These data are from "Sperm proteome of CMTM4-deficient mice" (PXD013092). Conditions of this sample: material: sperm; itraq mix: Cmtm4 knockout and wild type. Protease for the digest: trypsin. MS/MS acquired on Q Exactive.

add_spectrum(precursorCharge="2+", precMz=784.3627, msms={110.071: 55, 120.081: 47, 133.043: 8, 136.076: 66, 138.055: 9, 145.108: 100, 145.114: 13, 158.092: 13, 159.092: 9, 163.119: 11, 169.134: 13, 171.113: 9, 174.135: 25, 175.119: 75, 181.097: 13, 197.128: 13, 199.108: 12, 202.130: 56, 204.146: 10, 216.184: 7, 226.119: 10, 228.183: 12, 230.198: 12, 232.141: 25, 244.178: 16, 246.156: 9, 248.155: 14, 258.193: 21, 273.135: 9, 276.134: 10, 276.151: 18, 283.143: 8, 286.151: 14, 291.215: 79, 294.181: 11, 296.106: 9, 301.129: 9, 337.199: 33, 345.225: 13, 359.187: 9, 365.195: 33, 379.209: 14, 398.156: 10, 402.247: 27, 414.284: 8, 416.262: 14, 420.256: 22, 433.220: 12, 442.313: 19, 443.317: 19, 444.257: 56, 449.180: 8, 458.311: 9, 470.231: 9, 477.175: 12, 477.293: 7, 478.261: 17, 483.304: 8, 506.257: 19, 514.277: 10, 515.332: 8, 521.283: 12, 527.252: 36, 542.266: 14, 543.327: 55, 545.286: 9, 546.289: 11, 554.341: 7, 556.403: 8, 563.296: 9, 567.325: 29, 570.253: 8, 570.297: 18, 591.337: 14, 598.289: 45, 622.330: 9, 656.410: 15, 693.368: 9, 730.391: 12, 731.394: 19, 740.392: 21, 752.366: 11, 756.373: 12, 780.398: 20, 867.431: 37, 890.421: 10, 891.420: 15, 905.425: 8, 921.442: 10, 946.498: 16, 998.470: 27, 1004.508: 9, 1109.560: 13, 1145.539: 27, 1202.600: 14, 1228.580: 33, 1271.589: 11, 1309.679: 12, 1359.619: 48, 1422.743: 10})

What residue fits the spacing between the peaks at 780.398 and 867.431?
The distance between the peaks is 87.033, which fits the residue mass of serine (S), 87.032.

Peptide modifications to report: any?
Yes: an iTRAQ 4-plex tag on the N-terminus and oxidation on M2.

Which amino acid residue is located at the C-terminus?
R (arginine).

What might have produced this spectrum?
{"(itraq4)-MM(ox)FMSSATAFQR": "90%", "(itraq4)-M(ox)MFMSSATAFQR": "10%"}
Too few site-determining ions to place the modification firmly.

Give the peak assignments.
120.081 (Imm-F) | 145.108 (whole tag) | 158.092 (y1-NH3) | 175.119 (y1) | 248.155 (a1) | 276.151 (b1) | 286.151 (y2-NH3) | 359.187 (b2-CH4SO) | 433.220 (y3-NH3) | 506.257 (b3-CH4SO) | 521.283 (y4) | 570.253 (b3) | 622.330 (y5) | 693.368 (y6) | 752.366 (precursor-CH4SO++) | 780.398 (y7) | 867.431 (y8) | 998.470 (y9) | 1145.539 (y10) | 1228.580 (y11-CH4SO)

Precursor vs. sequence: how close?
Error -0.4 ppm vs. calculated m/z 784.3630.

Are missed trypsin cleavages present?
No missed sites.

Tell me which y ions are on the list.
y1, y4, y5, y6, y7, y8, y9 and y10.